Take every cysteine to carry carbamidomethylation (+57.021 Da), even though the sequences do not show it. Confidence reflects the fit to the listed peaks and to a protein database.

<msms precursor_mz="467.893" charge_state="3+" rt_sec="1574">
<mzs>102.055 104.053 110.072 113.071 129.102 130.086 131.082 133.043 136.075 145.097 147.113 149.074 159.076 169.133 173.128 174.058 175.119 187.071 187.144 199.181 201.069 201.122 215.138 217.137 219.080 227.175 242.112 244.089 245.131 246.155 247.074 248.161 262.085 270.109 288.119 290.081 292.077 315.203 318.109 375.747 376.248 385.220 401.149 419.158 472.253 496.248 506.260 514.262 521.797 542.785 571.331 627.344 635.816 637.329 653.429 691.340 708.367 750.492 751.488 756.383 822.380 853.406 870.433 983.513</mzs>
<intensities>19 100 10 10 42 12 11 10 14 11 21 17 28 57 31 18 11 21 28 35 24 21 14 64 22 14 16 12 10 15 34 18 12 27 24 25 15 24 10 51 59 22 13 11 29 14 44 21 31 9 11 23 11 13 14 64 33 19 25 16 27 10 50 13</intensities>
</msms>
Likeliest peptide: not identified
Precursor neutral mass: 1400.657 Da

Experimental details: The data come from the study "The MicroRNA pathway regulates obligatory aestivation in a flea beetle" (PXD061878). The analysed material came from Psylliodes chrysocephalus. Experimental condition: material: whole body, adult females (pool of 4). Proteolytic enzyme: trypsin. The peptide ions were fragmented by HCD; the mass spectrometer was Q Exactive.